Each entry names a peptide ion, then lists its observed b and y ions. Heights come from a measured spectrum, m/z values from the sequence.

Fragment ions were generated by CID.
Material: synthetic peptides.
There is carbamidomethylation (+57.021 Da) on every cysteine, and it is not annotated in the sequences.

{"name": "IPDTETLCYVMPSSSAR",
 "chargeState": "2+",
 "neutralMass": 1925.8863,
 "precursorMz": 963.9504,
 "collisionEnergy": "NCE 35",
 "peaks": [[604.305, 999, "y6"], [735.345, 718, "y7"], [1157.508, 497, "y10"], [834.414, 284, "y8"], [997.477, 267, "y9"], [1323.596, 247, "b11"], [1192.555, 245, "b10"], [907.408, 184, "y16^2"], [1371.640, 174, "y12"], [1270.592, 138, "y11"], [657.309, 98, "b6"], [1093.487, 62, "b9"], [770.393, 56, "b7"], [1500.682, 48, "y13"], [930.424, 46, "b8"], [556.261, 45, "b5"], [1601.730, 39, "y14"], [1716.757, 35, "y15"], [507.252, 22, "y5"], [427.219, 19, "b4"], [420.220, 19, "y4"], [326.171, 15, "b3"], [801.369, 12, "y14^2"], [1507.681, 11, "b13"], [333.188, 11, "y3"], [1752.782, 9, "b16"], [1594.713, 7, "b14"], [1420.649, 7, "b12"], [1813.810, 4, "y16"], [579.258, 3, "y10^2"], [686.323, 3, "y12^2"], [499.242, 2, "y9^2"], [1681.745, 1, "b15"], [417.711, 1, "y8^2"]]}

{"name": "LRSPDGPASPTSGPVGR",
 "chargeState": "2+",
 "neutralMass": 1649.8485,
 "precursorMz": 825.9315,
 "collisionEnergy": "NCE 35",
 "peaks": [[1082.559, 999, "y12"], [569.304, 804, "b5"], [770.416, 72, "y8"], [1294.639, 52, "y14"], [1381.671, 44, "y15"], [857.448, 40, "y9"], [1025.537, 40, "y11"], [881.448, 36, "b9"], [270.192, 35, "b2"], [794.416, 27, "b8"], [647.823, 24, "y14^2"], [357.224, 23, "b3"], [691.339, 20, "y15^2"], [1476.744, 20, "b16"], [485.283, 19, "y5"], [626.326, 18, "b6"], [1223.601, 18, "b13"], [710.365, 17, "b15^2"], [1197.586, 13, "y13"], [1166.580, 13, "b12"], [928.485, 12, "y10"], [572.315, 11, "y6"], [1079.548, 11, "b11"], [428.262, 9, "y4"], [454.277, 8, "b4"], [673.363, 7, "y7"], [769.390, 7, "y16^2"], [1419.723, 6, "b15"], [540.278, 4, "b11^2"], [331.209, 4, "y3"], [738.876, 3, "b16^2"], [1320.654, 3, "b14"], [978.500, 2, "b10"], [513.272, 2, "y11^2"], [429.227, 2, "y9^2"], [541.783, 2, "y12^2"], [489.754, 2, "b10^2"], [612.304, 2, "b13^2"], [385.711, 2, "y8^2"], [723.378, 1, "b7"], [397.711, 1, "b8^2"], [232.140, 1, "y2"], [441.227, 1, "b9^2"]]}

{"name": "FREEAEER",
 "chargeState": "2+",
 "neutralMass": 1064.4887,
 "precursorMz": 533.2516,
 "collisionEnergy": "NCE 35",
 "peaks": [[762.326, 999, "y6"], [762.342, 999, "b6"], [891.384, 773, "b7"], [304.162, 496, "y2"], [304.177, 496, "b2"], [175.119, 290, "y1"], [504.241, 253, "y4"], [562.262, 215, "b4"], [633.284, 204, "y5"], [633.299, 204, "b5"], [433.204, 108, "y3"], [433.219, 108, "b3"], [459.717, 58, "y7^2"], [381.667, 13, "y6^2"], [381.674, 13, "b6^2"], [446.196, 13, "b7^2"], [918.428, 9, "y7"], [317.146, 3, "y5^2"], [317.153, 3, "b5^2"], [281.635, 3, "b4^2"]]}

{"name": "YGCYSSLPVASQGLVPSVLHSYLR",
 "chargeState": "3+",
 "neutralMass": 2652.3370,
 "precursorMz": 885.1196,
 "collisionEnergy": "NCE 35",
 "peaks": [[912.012, 999, "y17^2"], [1055.586, 429, "y20^2"], [1071.595, 343, "y9"], [1137.118, 330, "y21^2"], [813.952, 268, "y15^2"], [831.334, 243, "b7"], [1012.070, 228, "y19^2"], [536.301, 128, "y9^2"], [968.554, 126, "y18^2"], [778.433, 98, "y14^2"], [1240.120, 67, "b23^2"], [1027.455, 65, "b9"], [381.123, 60, "b3"], [734.917, 60, "y13^2"], [1170.663, 58, "y10"], [788.441, 56, "y6"], [585.835, 48, "y10^2"], [538.298, 46, "y4"], [1340.769, 45, "y12"], [675.357, 45, "y5"], [1098.492, 40, "b10"], [1183.578, 40, "b22^2"], [631.218, 38, "b5"], [642.377, 37, "y11^2"], [1058.530, 36, "b20^2"], [1283.747, 34, "y11"], [1370.604, 32, "b13"], [1217.133, 30, "y22^2"], [451.266, 30, "y3"], [544.186, 26, "b4"], [928.387, 21, "b8"], [1245.644, 21, "y23^2"], [487.775, 19, "y8^2"], [1468.827, 19, "y13"], [1313.583, 16, "b12"], [1555.859, 16, "y14"], [974.542, 16, "y8"], [288.203, 16, "y2"], [1483.689, 15, "b14"], [444.259, 12, "y7^2"], [1582.757, 9, "b15"], [394.724, 8, "y6^2"], [338.182, 6, "y5^2"], [887.510, 5, "y7"], [1766.842, 2, "b17"]]}

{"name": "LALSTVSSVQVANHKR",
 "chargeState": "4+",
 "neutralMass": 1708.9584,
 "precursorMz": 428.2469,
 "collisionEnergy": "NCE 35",
 "peaks": [[563.310, 999, "y10^2"], [509.286, 440, "y14^3"], [375.876, 402, "y10^3"], [519.794, 235, "y9^2"], [185.128, 96, "b2"], [185.443, 96, "y4^3"], [486.292, 92, "b5"], [476.278, 87, "y8^2"], [532.965, 73, "y15^3"], [585.361, 67, "b6"], [663.368, 63, "y12^2"], [362.714, 52, "y6^2"], [471.592, 51, "y13^3"], [706.884, 49, "y13^2"], [346.865, 48, "y9^3"], [612.844, 46, "y11^2"], [554.316, 41, "y4"], [313.180, 31, "y5^2"], [298.213, 24, "b3"], [317.854, 21, "y8^3"], [385.245, 19, "b4"], [175.119, 16, "y1"], [442.581, 16, "y12^3"], [440.273, 11, "y3"], [277.662, 10, "y4^2"], [147.429, 8, "y3^3"], [625.353, 7, "y5"], [220.640, 7, "y3^2"], [724.421, 7, "y6"], [759.425, 6, "b8"], [242.145, 5, "y6^3"], [672.393, 4, "b7"], [303.214, 4, "y2"], [986.552, 3, "b10"], [704.383, 2, "b14^2"], [951.548, 1, "y8"], [152.111, 1, "y2^2"], [209.122, 1, "y5^3"], [763.426, 1, "y14^2"], [768.431, 1, "b15^2"]]}

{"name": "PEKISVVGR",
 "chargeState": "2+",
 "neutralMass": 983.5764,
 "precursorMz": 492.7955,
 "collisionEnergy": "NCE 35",
 "peaks": [[517.309, 999, "y5"], [630.393, 832, "y6"], [468.282, 579, "b4"], [758.488, 561, "y7"], [379.748, 442, "y7^2"], [227.103, 281, "b2"], [355.198, 276, "b3"], [430.277, 153, "y4"], [444.269, 113, "y8^2"], [331.209, 93, "y3"], [555.314, 91, "b5"], [654.382, 90, "b6"], [175.119, 87, "y1"], [753.451, 70, "b7"], [232.140, 59, "y2"], [810.472, 56, "b8"], [405.740, 53, "b8^2"], [887.531, 53, "y8"], [377.229, 39, "b7^2"], [327.695, 29, "b6^2"], [278.160, 16, "b5^2"], [259.158, 11, "y5^2"]]}

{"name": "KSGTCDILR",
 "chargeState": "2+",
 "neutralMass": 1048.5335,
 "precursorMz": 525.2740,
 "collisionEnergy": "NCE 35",
 "peaks": [[516.314, 999, "y4"], [921.446, 583, "y8"], [834.414, 213, "y7"], [401.287, 202, "y3"], [649.261, 138, "b6"], [676.345, 53, "y5"], [875.429, 48, "b8"], [777.392, 35, "y6"], [175.119, 35, "y1"], [762.345, 21, "b7"], [216.134, 20, "b2"], [288.203, 15, "y2"], [461.227, 13, "y8^2"], [338.676, 7, "y5^2"], [389.200, 6, "y6^2"], [374.203, 6, "b4"], [417.711, 4, "y7^2"], [381.676, 4, "b7^2"], [534.234, 3, "b5"], [273.156, 2, "b3"], [438.218, 2, "b8^2"], [325.134, 1, "b6^2"], [267.621, 1, "b5^2"]]}

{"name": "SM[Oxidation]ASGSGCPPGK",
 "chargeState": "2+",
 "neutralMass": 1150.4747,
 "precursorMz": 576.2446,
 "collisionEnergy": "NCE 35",
 "peaks": [[398.240, 999, "y4"], [917.415, 768, "y10"], [754.249, 533, "b8"], [759.345, 407, "y8"], [846.377, 353, "y9"], [537.197, 253, "b6"], [393.144, 252, "b4"], [306.112, 240, "b3"], [615.292, 218, "y6"], [235.075, 181, "b2"], [301.187, 142, "y3"], [450.165, 34, "b5"]]}

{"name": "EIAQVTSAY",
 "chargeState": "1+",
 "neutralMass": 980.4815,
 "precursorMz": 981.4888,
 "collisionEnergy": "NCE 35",
 "peaks": [[800.415, 999, "b8"], [729.378, 144, "b7"], [541.298, 132, "b5"], [642.346, 92, "b6"], [739.362, 50, "y7"], [668.325, 50, "y6"], [540.266, 49, "y5"], [442.230, 29, "b4"], [441.198, 14, "y4"], [340.150, 5, "y3"], [314.171, 5, "b3"], [852.446, 2, "y8"]]}

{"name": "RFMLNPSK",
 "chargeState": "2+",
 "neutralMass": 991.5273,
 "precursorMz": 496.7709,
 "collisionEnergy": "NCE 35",
 "peaks": [[662.344, 999, "b5"], [331.198, 343, "y3"], [846.429, 306, "b7"], [548.301, 138, "b4"], [435.217, 63, "b3"], [445.241, 56, "y4"], [836.433, 51, "y7"], [234.145, 35, "y2"], [147.113, 33, "y1"], [558.325, 18, "y5"], [380.202, 18, "b6^2"], [759.397, 14, "b6"], [689.365, 14, "y6"], [423.718, 13, "b7^2"], [274.654, 11, "b4^2"], [304.177, 11, "b2"], [223.124, 3, "y4^2"], [345.186, 2, "y6^2"]]}

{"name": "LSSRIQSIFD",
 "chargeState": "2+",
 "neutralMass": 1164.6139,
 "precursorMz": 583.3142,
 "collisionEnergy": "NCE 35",
 "peaks": [[885.515, 999, "b8"], [281.113, 495, "y2"], [516.795, 412, "b9^2"], [685.399, 290, "b6"], [443.261, 158, "b8^2"], [772.431, 107, "b7"], [481.229, 97, "y4"], [557.341, 66, "b5"], [526.772, 61, "y9^2"], [965.505, 45, "y8"], [444.257, 37, "b4"], [386.719, 31, "b7^2"], [609.288, 29, "y5"], [394.197, 28, "y3"], [722.372, 24, "y6"], [1032.584, 21, "b9"], [201.123, 19, "b2"], [483.256, 15, "y8^2"], [878.473, 12, "y7"], [1052.537, 11, "y9"], [343.203, 6, "b6^2"], [279.174, 5, "b5^2"], [288.155, 2, "b3"]]}

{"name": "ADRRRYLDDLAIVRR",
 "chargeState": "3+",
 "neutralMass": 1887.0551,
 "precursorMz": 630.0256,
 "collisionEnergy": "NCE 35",
 "peaks": [[842.521, 999, "y7"], [523.778, 510, "b8^2"], [727.494, 458, "y6"], [857.479, 304, "b14^2"], [421.764, 186, "y7^2"], [581.292, 91, "b9^2"], [818.438, 86, "b6"], [466.265, 81, "b7^2"], [364.250, 74, "y6^2"], [773.452, 72, "y12^2"], [499.274, 48, "b4"], [695.402, 38, "y11^2"], [614.410, 35, "y5"], [543.373, 35, "y4"], [272.190, 34, "y4^2"], [779.428, 34, "b13^2"], [1046.549, 22, "b8"], [479.277, 19, "y8^2"], [673.352, 16, "b11^2"], [655.375, 12, "b5"], [430.288, 11, "y3"], [931.522, 9, "b7"], [328.191, 9, "b5^2"], [331.220, 9, "y2"], [957.548, 7, "y8"], [1161.576, 7, "b9"], [343.172, 6, "b3"], [617.351, 5, "y10^2"], [1233.695, 5, "y10"], [175.119, 4, "y1"], [250.140, 2, "b4^2"], [187.071, 2, "b2"], [1070.632, 1, "y9"], [1557.850, 1, "b13"]]}